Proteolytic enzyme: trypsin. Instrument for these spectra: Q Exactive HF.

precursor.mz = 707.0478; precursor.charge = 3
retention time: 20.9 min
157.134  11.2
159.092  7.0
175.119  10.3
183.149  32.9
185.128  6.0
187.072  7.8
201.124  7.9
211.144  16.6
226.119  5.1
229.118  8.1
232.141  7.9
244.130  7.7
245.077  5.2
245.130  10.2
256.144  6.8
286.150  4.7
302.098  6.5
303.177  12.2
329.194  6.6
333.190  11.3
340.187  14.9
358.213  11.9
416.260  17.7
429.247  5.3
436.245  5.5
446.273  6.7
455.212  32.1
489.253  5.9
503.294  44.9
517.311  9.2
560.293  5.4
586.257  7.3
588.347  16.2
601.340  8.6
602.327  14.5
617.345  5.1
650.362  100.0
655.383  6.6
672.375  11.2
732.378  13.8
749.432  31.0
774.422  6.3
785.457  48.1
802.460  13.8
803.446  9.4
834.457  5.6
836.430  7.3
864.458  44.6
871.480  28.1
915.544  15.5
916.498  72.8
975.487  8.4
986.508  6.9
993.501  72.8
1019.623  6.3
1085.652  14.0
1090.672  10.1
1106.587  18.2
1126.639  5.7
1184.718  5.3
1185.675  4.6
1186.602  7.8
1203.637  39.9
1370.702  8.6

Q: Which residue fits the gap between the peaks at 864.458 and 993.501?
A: The gap comes to 129.043. The residue that fits is glutamate (E), residue mass 129.043.

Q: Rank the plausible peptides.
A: AIDKPFIMPIEDVFSIAGR
Confidence: 0.99
Other possibilities: none in contention

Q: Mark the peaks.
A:
ion	m/z
y_6	650.362
b_8	916.498
y_9	993.501
b_7	785.457
y_5	503.294
y_8	864.458
y_11	1203.637
int(PI-CO)	183.149
int(PIED)	455.212
y_7	749.432
y_10	1106.587
y_4	416.260
int(PI)	211.144
int(PIE)	340.187
y_11^2	602.327
y_3	303.177
int(PFI)	358.213
a_2	157.134
b_6	672.375
y_1	175.119
int(PF)	245.130
b_12	1370.702
y_9-H2O	975.487
int(ID)	229.118
y_2	232.141
int(SI)	201.124
y_11-NH3	1186.602
int(DK)	244.130
b_2	185.128
int(PFIM)	489.253
b_10	1126.639
int(ED)	245.077
y_3-NH3	286.150

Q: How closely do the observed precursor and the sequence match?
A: Compared with the calculated m/z (707.0467), the error amounts to +1.5 ppm.

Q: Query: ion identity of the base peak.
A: The ion y_6 gives the peak at m/z 650.362; it corresponds to the last 6 residues (FSIAGR), charge 1+.

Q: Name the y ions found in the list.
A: y1, y2, y3, y4, y5, y6, y7, y8, y9, y10 and y11.

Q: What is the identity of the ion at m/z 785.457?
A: m/z 785.457 corresponds to b_7, i.e. the first 7 residues (AIDKPFI), charge 1+.